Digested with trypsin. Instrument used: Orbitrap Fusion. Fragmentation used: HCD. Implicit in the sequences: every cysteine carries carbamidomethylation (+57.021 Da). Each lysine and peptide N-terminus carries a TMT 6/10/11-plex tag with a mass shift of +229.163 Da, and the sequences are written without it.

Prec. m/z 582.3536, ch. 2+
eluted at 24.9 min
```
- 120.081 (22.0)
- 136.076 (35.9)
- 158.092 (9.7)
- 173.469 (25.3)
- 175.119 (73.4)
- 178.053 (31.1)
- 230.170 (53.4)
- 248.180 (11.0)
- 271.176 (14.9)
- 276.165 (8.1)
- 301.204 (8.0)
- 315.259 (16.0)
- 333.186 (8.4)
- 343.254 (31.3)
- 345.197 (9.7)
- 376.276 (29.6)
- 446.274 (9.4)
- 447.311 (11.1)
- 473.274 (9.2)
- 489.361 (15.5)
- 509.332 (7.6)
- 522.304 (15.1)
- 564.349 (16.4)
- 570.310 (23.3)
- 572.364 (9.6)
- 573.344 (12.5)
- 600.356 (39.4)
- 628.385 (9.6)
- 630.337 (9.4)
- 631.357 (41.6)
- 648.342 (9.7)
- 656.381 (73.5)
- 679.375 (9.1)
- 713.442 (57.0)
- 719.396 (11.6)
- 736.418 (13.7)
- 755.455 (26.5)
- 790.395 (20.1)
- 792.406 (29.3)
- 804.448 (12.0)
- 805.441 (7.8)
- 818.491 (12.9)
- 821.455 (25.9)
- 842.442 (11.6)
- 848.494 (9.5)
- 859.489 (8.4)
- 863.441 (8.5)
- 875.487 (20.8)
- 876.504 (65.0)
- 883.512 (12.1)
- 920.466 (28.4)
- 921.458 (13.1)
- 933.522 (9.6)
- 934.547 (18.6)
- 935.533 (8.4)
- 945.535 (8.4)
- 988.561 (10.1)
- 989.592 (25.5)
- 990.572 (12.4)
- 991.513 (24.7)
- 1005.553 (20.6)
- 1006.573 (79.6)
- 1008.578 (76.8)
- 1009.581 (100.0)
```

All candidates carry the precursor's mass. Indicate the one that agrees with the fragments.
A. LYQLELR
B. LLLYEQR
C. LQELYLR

LQELYLR, option C. Matched b and y ions stand at 5 for A, 4 for B and 8 for C.

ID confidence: high
Fragment matches: 136.076 (Imm-Y); 158.092 (y1-NH3); 175.119 (y1); 230.170 (intact tag); 271.176 (y2-NH3); 315.259 (a1); 343.254 (b1); 564.349 (y4); 572.364 (a3); 573.344 (p-H2O(2+)); 600.356 (b3); 713.442 (b4); 821.455 (y6); 876.504 (b5); 989.592 (b6)